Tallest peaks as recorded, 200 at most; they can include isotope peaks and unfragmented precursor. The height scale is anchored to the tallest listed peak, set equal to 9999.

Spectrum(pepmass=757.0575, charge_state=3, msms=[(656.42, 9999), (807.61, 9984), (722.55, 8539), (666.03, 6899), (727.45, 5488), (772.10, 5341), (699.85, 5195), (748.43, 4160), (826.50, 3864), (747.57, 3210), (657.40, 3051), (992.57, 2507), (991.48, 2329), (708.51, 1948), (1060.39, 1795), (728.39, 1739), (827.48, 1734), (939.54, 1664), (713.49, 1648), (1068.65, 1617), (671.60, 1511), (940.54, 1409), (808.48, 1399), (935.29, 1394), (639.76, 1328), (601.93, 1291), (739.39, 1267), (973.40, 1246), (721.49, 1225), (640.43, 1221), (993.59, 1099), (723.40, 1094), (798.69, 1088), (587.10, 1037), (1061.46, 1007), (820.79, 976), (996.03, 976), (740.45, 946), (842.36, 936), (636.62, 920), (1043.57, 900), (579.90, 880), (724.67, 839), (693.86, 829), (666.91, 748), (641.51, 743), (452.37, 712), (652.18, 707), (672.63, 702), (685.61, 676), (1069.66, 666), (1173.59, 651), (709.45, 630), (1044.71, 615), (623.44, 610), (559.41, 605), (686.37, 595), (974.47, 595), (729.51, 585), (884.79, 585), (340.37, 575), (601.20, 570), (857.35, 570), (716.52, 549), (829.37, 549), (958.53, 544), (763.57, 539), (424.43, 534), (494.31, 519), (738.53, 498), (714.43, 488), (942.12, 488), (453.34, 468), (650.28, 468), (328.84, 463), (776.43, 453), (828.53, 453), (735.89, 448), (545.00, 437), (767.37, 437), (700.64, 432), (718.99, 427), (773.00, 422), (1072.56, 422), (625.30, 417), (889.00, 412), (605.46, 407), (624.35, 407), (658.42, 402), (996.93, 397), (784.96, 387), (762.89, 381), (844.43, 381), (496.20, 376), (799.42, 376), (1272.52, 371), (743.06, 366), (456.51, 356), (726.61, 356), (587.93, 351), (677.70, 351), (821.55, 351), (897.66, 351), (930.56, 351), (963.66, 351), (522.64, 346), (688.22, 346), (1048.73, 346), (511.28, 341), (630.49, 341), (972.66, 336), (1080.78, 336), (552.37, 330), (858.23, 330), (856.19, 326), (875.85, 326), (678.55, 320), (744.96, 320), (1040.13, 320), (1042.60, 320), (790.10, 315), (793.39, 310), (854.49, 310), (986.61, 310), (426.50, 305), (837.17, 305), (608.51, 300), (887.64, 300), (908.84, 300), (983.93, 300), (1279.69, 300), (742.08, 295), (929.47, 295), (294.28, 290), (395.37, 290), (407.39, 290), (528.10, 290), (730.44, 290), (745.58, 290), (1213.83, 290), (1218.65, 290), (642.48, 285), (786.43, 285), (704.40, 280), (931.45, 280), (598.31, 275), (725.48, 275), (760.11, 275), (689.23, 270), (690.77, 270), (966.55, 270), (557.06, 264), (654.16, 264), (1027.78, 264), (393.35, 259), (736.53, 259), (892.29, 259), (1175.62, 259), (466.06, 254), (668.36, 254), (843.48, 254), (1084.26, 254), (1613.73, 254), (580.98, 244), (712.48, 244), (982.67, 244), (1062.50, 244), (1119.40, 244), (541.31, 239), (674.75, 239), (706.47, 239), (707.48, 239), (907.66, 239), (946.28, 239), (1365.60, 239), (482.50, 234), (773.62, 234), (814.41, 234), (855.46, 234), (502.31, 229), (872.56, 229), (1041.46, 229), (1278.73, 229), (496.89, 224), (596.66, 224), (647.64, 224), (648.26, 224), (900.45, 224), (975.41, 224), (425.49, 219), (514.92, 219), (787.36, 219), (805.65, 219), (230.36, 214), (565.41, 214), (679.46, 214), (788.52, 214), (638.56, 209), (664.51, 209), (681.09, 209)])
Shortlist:
- GDIDTQHSHPLEIVAPGVIDR (confidence 99%)
Mods: none
Theoretical neutral mass: 2268.1499 Da
Share of listed intensity explained: 50%
Bonds covered: 13 of 20
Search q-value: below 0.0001
Assigned peaks: 559.41 -> y(5)+, 639.76 -> y(12)++, 656.42 -> y(6)+, 657.40 -> y(6)+ isotope, 666.03 -> b(12)++, 699.85 -> y(19)+++, 708.51 -> y(13)++, 713.49 -> b(13)-H2O++, 722.55 -> b(13)++, 727.45 -> y(7)+, 728.39 -> y(7)+ isotope, 739.39 -> a(7)+, 767.37 -> b(7)+, 772.10 -> b(14)++, 798.69 -> b(15)-H2O++, 807.61 -> b(15)++, 820.79 -> y(15)++, 826.50 -> y(8)+, 827.48 -> y(8)+ isotope, 854.49 -> b(8)+, 935.29 -> y(17)++, 939.54 -> y(9)+, 973.40 -> b(9)-H2O+, 991.48 -> b(9)+, 992.57 -> y(18)++, 1068.65 -> y(10)+, 1069.66 -> y(10)+ isotope, 1278.73 -> y(12)+

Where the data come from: The study's record names Bathymodiolus thermophilus and Bathymodiolus azoricus. Sample details: material: gill tissue. For digestion, trypsin was used. Low-resolution MS/MS; allow 0.5 m/z on fragment masses.